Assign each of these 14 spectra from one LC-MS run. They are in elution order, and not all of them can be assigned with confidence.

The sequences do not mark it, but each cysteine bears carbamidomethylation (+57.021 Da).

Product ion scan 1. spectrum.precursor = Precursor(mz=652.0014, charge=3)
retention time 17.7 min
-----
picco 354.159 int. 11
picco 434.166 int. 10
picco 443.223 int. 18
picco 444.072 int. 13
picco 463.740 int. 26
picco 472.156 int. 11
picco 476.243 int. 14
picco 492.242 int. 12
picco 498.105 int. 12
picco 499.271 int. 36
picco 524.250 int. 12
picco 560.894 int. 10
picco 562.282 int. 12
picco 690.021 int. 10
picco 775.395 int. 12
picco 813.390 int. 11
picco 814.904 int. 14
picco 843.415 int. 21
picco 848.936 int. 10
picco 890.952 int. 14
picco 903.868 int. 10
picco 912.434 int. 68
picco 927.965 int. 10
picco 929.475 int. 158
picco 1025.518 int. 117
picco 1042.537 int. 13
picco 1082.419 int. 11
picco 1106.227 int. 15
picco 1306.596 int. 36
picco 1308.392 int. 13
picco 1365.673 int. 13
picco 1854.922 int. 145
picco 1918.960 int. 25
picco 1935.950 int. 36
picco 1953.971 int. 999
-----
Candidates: {"VGLGSHSHHLPNELSGGQK": "90%"}
Elemental formula: C83H132N28O27
Theoretical neutral mass: 1952.9817 Da
Residues whose order the peaks leave open: G2-H8, P11-E13, S15-K19
Matched peaks: [(476.243, "y5"), (775.395, "b8"), (890.952, "y17-NH3²⁺"), (912.434, "b9"), (927.965, "y18²⁺"), (929.475, "y9"), (1025.518, "b10"), (1042.537, "y10"), (1365.673, "b13"), (1854.922, "y18")]

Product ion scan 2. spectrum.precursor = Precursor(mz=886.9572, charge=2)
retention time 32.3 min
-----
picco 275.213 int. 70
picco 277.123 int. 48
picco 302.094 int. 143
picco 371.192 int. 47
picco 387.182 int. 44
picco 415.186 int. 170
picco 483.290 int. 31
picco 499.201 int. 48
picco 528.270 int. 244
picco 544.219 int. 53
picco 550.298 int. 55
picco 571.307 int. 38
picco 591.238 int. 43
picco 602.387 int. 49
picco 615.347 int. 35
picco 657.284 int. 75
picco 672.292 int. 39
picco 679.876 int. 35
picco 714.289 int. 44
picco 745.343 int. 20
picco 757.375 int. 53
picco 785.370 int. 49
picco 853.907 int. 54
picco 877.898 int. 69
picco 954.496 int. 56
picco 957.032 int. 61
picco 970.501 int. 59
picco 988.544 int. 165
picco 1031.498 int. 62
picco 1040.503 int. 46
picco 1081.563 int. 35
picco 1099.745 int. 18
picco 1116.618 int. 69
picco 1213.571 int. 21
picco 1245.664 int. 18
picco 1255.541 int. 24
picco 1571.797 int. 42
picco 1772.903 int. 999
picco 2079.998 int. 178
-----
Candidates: {"ADDILEQPYINPEKK": "50%", "ADDILEQPYLNPEKK": "50%"}
Matched peaks for the first candidate: [(275.213, "y2"), (302.094, "b3"), (415.186, "b4"), (483.290, "y4-H2O"), (528.270, "b5"), (550.298, "y9-NH3²⁺"), (615.347, "y5"), (679.876, "y11²⁺"), (757.375, "a7"), (785.370, "b7"), (988.544, "y8"), (1116.618, "y9"), (1245.664, "y10")]

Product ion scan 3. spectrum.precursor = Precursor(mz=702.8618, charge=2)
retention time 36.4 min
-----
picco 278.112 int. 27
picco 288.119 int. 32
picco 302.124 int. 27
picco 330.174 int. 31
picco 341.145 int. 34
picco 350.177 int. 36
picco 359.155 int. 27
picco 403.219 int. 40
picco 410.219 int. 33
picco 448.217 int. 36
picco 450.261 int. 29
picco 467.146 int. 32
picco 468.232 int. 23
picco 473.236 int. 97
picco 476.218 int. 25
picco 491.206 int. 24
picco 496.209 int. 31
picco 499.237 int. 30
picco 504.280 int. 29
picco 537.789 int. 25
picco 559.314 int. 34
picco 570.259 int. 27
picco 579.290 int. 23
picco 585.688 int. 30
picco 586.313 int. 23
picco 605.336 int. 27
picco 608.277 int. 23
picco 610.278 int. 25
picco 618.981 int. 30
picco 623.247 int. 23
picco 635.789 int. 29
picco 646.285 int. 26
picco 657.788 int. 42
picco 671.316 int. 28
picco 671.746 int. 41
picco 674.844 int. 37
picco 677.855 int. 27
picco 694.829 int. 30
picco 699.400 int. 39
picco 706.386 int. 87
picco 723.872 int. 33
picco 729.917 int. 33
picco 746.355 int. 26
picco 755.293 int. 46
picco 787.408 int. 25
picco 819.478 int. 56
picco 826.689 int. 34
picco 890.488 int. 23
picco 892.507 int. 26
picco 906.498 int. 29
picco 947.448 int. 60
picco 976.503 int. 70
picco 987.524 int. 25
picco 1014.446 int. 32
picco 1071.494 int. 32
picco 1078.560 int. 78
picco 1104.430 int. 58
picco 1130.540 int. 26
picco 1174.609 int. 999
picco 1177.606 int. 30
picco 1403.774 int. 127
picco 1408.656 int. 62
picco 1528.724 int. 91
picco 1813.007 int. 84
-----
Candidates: {"MVPTNYLIGPDGK": "90%"}
Elemental formula: C63H101N15O19S
Theoretical neutral mass: 1403.7119 Da
From protein: Alkyl hydroperoxide reductase/ Thiol specific antioxidant/ Mal allergen (Fjoh_2011, A5FIC8)
Residues whose order the peaks leave open: M1-V2, P3-T4, N5-Y6, G9-K13
Matched peaks: [(473.236, "y5"), (504.280, "internal-NYLI"), (579.290, "y11-NH3²⁺"), (586.313, "y6"), (699.400, "y7"), (976.503, "y9"), (1174.609, "y11")]

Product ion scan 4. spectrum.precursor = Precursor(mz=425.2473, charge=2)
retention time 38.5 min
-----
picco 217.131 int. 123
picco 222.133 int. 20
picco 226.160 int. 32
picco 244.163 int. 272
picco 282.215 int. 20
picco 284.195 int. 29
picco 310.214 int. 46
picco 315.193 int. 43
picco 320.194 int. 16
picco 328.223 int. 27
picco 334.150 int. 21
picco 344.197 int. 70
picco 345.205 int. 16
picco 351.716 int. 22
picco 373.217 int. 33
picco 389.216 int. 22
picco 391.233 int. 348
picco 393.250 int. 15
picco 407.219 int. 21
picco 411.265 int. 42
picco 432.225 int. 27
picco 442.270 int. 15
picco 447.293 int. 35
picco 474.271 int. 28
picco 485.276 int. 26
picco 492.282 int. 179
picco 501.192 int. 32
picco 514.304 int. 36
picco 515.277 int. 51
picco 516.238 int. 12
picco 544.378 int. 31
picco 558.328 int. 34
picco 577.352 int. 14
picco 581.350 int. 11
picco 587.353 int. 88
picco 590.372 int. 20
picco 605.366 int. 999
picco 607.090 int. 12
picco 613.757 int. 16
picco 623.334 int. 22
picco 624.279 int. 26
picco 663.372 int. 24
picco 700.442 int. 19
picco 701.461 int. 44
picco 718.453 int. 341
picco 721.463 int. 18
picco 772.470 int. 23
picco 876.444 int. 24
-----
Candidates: {"MILTFPK": "99%"}
Elemental formula: C41H68N8O9S
Theoretical neutral mass: 848.4830 Da
Residues whose order the peaks leave open: P6-K7
Matched peaks: [(244.163, "y2"), (310.214, "internal-ILT-H2O"), (328.223, "internal-ILT"), (391.233, "y3"), (474.271, "y4-H2O"), (492.282, "y4"), (587.353, "y5-H2O"), (605.366, "y5"), (700.442, "y6-H2O"), (718.453, "y6")]

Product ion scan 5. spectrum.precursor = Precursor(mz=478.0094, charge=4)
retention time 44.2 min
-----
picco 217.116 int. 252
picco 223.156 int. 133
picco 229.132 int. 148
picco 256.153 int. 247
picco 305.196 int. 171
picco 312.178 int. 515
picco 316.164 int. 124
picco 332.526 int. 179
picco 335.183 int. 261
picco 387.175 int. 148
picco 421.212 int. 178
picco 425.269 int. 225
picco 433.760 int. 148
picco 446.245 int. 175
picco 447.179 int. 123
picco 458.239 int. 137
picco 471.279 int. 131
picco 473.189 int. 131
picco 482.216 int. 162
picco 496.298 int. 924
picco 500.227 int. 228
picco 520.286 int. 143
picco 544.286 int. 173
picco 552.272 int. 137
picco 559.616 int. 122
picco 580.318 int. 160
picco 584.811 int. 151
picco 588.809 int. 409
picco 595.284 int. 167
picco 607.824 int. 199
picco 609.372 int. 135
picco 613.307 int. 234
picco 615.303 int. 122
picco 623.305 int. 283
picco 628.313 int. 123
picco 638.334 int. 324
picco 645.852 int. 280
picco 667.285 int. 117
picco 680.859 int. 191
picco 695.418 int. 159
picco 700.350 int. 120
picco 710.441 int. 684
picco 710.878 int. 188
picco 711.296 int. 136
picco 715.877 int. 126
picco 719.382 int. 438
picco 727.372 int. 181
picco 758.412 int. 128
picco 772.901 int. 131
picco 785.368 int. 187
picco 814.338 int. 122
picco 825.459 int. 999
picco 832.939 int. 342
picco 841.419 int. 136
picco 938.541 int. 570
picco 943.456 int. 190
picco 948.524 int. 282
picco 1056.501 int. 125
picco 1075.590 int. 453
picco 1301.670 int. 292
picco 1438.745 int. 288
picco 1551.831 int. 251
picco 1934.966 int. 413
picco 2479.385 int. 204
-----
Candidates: {"MINLFNTHIDTLAIHR": "99%"}
Elemental formula: C85H137N25O23S
Theoretical neutral mass: 1908.0040 Da
From protein: Nucleoid-associated protein (SAMN05444388_102499, A0A1M5JEX9)
Residues whose order the peaks leave open: M1-I2, N3-L4, N6-T7, H15-R16
Matched peaks: [(305.196, "y5²⁺"), (312.178, "y2"), (425.269, "y3"), (496.298, "y4"), (500.227, "internal-FNTH"), (580.318, "y10-NH3²⁺"), (609.372, "y5"), (645.852, "y11²⁺"), (710.441, "y6"), (710.878, "y12-NH3²⁺"), (719.382, "y12²⁺"), (825.459, "y7"), (832.939, "y14²⁺"), (938.541, "y8"), (1075.590, "y9")]

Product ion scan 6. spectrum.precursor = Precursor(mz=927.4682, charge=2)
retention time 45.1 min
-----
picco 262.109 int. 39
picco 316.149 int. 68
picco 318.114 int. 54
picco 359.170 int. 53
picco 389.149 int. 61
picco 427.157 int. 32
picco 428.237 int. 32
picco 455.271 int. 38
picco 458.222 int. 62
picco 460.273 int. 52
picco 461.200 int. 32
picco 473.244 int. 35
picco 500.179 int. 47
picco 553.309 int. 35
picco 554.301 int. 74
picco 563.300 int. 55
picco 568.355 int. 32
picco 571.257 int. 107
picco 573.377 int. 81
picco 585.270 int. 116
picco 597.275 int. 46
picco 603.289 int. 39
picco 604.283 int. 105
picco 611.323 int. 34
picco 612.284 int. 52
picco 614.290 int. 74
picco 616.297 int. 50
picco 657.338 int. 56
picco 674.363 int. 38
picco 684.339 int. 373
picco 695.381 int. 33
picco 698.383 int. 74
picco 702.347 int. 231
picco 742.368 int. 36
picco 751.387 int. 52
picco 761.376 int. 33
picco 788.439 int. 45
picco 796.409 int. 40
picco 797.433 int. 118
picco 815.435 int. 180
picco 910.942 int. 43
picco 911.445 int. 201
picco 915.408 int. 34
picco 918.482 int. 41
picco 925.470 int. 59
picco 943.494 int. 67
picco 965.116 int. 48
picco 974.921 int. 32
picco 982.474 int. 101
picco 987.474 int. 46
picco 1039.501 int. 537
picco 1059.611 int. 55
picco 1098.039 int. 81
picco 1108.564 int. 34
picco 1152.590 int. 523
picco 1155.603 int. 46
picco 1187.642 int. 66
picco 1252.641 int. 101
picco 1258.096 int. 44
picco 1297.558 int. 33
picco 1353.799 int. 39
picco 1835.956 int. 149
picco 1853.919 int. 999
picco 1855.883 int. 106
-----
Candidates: {"LMDAATVLGACGTAYALR": "90%"}
Elemental formula: C79H132N22O25S2
Theoretical neutral mass: 1852.9175 Da
From protein: Pyrroline-5-carboxylate reductase (proC, A0A1M5R6N8)
Residues whose order the peaks leave open: L1-T6, C11-R18
Matched peaks: [(318.114, "internal-MDA"), (389.149, "internal-MDAA"), (585.270, "b6-H2O"), (603.289, "b6"), (684.339, "b7-H2O"), (702.347, "b7"), (796.409, "y16-H2O²⁺"), (797.433, "b8-H2O"), (815.435, "b8"), (911.445, "y8"), (925.470, "b10-H2O"), (943.494, "b10"), (982.474, "y9"), (1039.501, "y10"), (1152.590, "y11"), (1853.919, "p")]

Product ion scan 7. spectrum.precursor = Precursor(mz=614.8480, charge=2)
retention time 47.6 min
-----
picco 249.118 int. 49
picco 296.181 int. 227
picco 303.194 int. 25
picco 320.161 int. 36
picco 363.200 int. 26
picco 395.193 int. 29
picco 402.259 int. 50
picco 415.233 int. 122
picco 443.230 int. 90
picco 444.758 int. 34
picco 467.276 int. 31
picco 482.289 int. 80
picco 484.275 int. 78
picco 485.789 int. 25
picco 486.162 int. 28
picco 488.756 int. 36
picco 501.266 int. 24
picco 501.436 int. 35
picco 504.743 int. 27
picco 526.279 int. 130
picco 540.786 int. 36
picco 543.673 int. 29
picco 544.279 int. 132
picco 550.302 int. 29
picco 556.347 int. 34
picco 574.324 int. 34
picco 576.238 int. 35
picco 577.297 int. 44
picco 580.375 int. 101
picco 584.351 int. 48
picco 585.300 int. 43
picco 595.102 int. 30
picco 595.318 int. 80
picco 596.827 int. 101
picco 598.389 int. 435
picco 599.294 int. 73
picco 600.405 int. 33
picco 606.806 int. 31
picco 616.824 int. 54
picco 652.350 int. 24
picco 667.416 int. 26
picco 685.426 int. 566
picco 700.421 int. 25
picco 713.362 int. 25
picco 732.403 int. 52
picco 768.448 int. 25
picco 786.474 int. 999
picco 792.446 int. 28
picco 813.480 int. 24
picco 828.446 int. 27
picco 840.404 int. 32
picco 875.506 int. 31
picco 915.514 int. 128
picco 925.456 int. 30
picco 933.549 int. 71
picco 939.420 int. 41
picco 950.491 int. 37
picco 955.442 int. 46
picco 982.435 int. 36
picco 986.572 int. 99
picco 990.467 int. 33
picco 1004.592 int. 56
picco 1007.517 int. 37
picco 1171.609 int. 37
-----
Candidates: {"[Gln->pyro-Glu]-QIAFTSPVVVGK": "90%"}
Elemental formula: C58H93N13O16
Theoretical neutral mass: 1227.6863 Da
From protein: Murein L,D-transpeptidase YcbB/YkuD (SAMN05444388_102545, A0A1M5JI62)
Residues whose order the peaks leave open: Q1-A3, P7-K12
Matched peaks: [(320.161, "internal-AFT"), (415.233, "a4"), (443.230, "b4"), (467.276, "y9²⁺"), (544.279, "b5"), (598.389, "y6"), (667.416, "y7-H2O"), (685.426, "y7"), (786.474, "y8"), (933.549, "y9"), (986.572, "y10-H2O")]

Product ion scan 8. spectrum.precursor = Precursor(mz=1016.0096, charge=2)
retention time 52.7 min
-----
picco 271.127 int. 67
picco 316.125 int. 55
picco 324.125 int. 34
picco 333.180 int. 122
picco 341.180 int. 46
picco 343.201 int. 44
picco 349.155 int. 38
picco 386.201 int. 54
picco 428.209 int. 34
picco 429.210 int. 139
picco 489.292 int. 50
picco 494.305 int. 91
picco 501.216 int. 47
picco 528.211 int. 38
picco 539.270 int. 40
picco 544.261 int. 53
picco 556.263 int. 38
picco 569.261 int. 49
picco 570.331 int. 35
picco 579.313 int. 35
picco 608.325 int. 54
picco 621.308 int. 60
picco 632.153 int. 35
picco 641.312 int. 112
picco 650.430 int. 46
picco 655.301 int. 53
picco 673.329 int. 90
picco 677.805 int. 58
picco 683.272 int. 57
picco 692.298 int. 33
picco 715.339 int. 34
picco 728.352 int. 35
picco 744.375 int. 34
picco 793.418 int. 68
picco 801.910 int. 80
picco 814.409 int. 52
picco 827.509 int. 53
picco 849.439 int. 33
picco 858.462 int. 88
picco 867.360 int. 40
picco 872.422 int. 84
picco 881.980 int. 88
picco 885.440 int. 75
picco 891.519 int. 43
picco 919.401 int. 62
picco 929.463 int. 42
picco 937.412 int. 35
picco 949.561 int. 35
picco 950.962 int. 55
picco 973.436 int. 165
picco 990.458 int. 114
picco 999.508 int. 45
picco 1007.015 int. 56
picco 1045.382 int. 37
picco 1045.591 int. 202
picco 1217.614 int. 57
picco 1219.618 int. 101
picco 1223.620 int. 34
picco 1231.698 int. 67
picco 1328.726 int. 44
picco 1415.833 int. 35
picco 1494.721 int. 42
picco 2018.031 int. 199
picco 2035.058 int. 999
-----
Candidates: {"EWLQTGVAELNNVMLGEK": "90%"}
Elemental formula: C89H143N23O29S
Theoretical neutral mass: 2030.0143 Da
From protein: histidine kinase (SAMN05444388_104230, A0A1M5MNF0)
Residues whose order the peaks leave open: E1-W2, Q4-G6, E9-L15, G16-K18
Matched peaks: [(316.125, "b2"), (333.180, "y3"), (429.210, "b3"), (539.270, "b4-H2O"), (715.339, "b6"), (801.910, "y15²⁺"), (814.409, "b7"), (849.439, "y16-H2O²⁺"), (858.462, "y16²⁺"), (885.440, "b8"), (1007.015, "p-H2O²⁺"), (1217.614, "y11"), (1223.620, "b11-H2O")]

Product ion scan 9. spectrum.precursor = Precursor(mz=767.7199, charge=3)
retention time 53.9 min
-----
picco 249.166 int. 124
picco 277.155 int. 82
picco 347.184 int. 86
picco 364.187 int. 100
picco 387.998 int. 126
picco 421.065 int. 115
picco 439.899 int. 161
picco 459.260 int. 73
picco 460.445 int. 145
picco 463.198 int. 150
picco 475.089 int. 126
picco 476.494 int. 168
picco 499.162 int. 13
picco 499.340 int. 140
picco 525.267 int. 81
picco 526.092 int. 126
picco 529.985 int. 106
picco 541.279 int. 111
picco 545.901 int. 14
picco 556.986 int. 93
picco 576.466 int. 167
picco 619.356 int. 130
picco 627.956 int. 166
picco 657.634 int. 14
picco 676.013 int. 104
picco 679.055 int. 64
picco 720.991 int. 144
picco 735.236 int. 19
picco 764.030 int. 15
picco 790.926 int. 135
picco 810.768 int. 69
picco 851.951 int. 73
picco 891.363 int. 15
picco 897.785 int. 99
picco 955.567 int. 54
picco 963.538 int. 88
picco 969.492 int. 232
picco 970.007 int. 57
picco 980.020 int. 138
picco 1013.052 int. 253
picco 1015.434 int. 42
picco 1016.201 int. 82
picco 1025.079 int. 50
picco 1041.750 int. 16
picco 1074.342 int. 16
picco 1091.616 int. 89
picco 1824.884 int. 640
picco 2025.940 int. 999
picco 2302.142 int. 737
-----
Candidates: {"YLSIMDEPDFKAEFNQLLK": "60%"}
Matched peaks: [(277.155, "b2"), (364.187, "b3"), (459.260, "b4-H2O"), (619.356, "y10²⁺"), (969.492, "y16²⁺"), (1824.884, "y15")]

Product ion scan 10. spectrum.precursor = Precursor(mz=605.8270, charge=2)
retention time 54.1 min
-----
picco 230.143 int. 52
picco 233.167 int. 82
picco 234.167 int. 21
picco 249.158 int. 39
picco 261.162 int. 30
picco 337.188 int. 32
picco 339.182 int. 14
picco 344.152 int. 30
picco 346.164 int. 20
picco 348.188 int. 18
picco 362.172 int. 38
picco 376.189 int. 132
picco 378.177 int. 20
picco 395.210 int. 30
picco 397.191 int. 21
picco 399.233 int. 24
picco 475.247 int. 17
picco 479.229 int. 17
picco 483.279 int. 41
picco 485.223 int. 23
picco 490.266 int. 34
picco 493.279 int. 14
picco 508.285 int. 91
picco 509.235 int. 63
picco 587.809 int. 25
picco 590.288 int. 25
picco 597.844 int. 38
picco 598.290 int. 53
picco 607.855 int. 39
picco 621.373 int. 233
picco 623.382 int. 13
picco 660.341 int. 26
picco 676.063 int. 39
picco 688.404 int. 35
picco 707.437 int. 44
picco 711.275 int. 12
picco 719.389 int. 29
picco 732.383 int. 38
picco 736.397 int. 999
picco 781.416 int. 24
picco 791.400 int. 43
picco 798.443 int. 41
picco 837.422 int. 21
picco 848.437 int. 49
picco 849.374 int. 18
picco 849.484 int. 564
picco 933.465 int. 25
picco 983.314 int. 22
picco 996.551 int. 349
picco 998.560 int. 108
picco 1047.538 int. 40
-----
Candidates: {"DVFIDLLGYR": "99%"}
Elemental formula: C57H87N13O16
Theoretical neutral mass: 1209.6394 Da
Residues whose order the peaks leave open: D1-V2, G8-R10
Matched peaks: [(233.167, "internal-FI-CO"), (261.162, "internal-FI"), (362.172, "b3"), (376.189, "internal-FID"), (378.177, "y3-NH3"), (395.210, "y3"), (475.247, "b4"), (490.266, "y8-NH3²⁺"), (508.285, "y4"), (590.288, "b5"), (621.373, "y5"), (736.397, "y6"), (798.443, "b7-H2O"), (849.484, "y7"), (996.551, "y8")]

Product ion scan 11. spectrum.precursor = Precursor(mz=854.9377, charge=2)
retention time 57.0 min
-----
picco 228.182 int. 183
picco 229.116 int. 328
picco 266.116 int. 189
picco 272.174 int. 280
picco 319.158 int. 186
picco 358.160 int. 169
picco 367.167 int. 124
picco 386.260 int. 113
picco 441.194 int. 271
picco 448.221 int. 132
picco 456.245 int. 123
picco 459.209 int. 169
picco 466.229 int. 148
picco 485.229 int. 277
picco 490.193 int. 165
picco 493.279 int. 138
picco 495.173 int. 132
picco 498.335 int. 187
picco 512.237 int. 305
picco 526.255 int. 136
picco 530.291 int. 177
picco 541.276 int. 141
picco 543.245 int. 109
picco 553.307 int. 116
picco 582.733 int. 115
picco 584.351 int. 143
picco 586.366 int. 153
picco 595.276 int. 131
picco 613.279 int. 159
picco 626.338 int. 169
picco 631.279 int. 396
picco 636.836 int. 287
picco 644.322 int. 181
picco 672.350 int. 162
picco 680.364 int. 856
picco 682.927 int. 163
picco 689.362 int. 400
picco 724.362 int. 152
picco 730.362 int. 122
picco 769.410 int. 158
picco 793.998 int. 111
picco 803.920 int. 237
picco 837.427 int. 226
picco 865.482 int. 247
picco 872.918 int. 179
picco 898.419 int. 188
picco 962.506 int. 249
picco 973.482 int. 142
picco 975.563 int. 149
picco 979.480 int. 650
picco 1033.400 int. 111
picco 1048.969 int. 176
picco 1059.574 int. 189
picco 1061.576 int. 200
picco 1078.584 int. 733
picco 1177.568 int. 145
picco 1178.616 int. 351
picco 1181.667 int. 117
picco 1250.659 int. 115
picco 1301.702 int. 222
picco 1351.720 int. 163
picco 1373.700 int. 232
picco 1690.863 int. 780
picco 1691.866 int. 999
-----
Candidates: {"DLETATVDAITLFGDK": "99%"}
Elemental formula: C75H121N17O28
Theoretical neutral mass: 1707.8567 Da
From protein: Type I restriction enzyme endonuclease subunit (Fjoh_4396, A5FBL4)
Residues whose order the peaks leave open: D1-L2, A5-T6, D8-I10, T11-L12, G14-K16
Matched peaks: [(229.116, "b2"), (319.158, "y3"), (358.160, "b3"), (441.194, "b4-H2O"), (448.221, "y4-H2O"), (459.209, "b4"), (466.229, "y4"), (512.237, "b5-H2O"), (613.279, "b6-H2O"), (680.364, "y6"), (730.362, "b7"), (898.419, "b9-H2O"), (1078.584, "y10"), (1250.659, "y12"), (1351.720, "y13")]

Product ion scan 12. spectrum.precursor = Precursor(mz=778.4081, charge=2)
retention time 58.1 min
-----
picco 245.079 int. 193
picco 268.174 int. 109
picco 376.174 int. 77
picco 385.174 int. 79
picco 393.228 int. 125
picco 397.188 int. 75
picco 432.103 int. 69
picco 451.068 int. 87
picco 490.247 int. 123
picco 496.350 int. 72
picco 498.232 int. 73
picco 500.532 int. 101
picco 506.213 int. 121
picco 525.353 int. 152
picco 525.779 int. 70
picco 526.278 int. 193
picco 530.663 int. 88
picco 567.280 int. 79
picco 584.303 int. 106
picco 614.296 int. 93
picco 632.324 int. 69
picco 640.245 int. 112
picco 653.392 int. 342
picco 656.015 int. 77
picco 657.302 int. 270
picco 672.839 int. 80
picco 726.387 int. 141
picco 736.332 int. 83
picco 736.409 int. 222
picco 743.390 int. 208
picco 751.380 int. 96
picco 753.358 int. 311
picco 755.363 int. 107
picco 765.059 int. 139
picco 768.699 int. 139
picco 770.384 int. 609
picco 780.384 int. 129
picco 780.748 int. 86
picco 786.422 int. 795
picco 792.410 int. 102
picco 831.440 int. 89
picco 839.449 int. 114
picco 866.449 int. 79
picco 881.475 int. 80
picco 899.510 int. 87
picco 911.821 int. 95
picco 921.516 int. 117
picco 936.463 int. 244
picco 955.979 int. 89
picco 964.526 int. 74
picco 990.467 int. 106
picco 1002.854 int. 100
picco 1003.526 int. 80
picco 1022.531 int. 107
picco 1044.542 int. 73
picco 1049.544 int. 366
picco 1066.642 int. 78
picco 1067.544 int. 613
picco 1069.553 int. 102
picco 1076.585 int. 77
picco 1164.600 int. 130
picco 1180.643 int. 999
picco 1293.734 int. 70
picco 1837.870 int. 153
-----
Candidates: {"WLNENLPSIILED": "90%"}
Elemental formula: C71H110N16O23
Theoretical neutral mass: 1554.7930 Da
From protein: Pimeloyl-ACP methyl ester carboxylesterase (SAMN05444388_10383, A0A1M7DX26)
Residues whose order the peaks leave open: W1-N5, P7-I9, E12-D13
Matched peaks: [(245.079, "y2-H2O"), (376.174, "y3"), (397.188, "b3-NH3"), (653.392, "internal-PSIILE"), (657.302, "b5"), (753.358, "b6-NH3"), (770.384, "b6"), (786.422, "y7"), (899.510, "y8"), (936.463, "b8-H2O"), (1049.544, "b9-H2O"), (1067.544, "b9"), (1180.643, "b10"), (1293.734, "b11")]

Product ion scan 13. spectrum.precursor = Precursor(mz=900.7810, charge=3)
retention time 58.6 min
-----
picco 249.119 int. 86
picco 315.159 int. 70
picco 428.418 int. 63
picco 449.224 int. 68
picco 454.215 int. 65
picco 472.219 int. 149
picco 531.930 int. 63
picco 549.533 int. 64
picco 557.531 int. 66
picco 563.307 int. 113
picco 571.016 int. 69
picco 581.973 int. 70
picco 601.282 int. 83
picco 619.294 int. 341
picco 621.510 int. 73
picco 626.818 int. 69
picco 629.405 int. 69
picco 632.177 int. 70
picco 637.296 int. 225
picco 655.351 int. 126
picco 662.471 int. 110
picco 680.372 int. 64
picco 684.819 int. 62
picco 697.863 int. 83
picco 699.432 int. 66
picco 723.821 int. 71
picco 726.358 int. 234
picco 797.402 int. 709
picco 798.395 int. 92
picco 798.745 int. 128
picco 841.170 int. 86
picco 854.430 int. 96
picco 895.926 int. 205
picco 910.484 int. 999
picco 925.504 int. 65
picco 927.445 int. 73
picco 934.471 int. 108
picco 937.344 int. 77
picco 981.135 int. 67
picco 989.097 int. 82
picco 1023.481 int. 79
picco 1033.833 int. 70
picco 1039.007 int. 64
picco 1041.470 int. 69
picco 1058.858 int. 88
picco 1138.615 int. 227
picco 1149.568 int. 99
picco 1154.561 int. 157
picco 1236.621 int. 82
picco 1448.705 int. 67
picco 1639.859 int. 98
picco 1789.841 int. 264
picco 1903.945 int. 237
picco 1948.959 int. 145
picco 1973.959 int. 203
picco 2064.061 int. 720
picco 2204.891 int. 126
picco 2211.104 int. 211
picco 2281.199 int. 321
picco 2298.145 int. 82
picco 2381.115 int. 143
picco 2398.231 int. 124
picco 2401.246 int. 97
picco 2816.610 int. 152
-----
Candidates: {"AVMTSFPQLSTGDIDNIIAYTSEVK": "90%"}
Elemental formula: C119H190N28O41S
Theoretical neutral mass: 2699.3364 Da
Residues whose order the peaks leave open: A1-T4, P7-I14, D15-I17, T21-K25
Matched peaks: [(472.219, "b5-H2O"), (563.307, "y5"), (619.294, "b6-H2O"), (626.818, "y11²⁺"), (637.296, "b6"), (726.358, "y6"), (797.402, "y7"), (854.430, "y16-H2O²⁺"), (910.484, "y8"), (1149.568, "y21²⁺"), (1448.705, "b14"), (1903.945, "b18"), (1948.959, "y18-H2O"), (2064.061, "y19"), (2211.104, "y20"), (2298.145, "y21")]

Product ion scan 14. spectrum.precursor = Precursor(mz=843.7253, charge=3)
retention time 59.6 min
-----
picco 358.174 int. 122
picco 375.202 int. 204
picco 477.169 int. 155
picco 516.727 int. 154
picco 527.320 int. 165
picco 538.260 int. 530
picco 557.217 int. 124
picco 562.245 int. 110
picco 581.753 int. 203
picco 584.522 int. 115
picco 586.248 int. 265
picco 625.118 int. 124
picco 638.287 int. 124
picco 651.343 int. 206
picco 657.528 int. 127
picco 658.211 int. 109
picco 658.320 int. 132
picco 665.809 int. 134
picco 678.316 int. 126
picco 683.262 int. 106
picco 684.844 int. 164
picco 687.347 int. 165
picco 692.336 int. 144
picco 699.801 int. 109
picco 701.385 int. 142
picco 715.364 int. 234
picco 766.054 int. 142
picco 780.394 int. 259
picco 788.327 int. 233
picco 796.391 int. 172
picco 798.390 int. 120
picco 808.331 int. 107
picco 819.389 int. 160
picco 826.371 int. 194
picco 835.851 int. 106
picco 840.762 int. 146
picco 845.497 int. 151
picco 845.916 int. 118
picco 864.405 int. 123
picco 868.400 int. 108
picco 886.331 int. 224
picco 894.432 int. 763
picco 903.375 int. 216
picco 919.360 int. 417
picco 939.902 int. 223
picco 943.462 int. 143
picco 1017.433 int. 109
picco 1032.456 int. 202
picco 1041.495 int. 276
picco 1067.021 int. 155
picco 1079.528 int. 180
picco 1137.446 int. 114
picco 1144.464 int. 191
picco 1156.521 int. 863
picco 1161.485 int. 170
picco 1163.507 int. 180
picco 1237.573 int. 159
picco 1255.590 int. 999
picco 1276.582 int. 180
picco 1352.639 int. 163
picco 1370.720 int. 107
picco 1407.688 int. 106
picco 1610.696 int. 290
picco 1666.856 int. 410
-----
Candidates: {"LGDNADMAMIELVDFNELYNGGK": "99%"}
Elemental formula: C109H169N27O38S2
Theoretical neutral mass: 2528.1563 Da
From protein: Large ribosomal subunit protein bL17 (rplQ, A5FN14)
Residues whose order the peaks leave open: L1-D6, M7-A8, N20-K23
Matched peaks: [(358.174, "y4-NH3"), (375.202, "y4"), (538.260, "y5"), (586.248, "b6"), (651.343, "y6"), (684.844, "y12²⁺"), (780.394, "y7"), (788.327, "b8"), (894.432, "y8"), (919.360, "b9"), (1032.456, "b10"), (1041.495, "y9"), (1144.464, "b11-NH3"), (1156.521, "y10"), (1161.485, "b11"), (1237.573, "y11-H2O"), (1255.590, "y11")]

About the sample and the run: In terms of species, the sample is from Flavobacterium johnsoniae. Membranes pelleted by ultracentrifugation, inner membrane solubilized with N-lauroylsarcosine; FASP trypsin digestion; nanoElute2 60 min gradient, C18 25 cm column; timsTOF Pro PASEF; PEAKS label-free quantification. enzyme=trypsin. For these measurements the instrument was timsTOF Pro.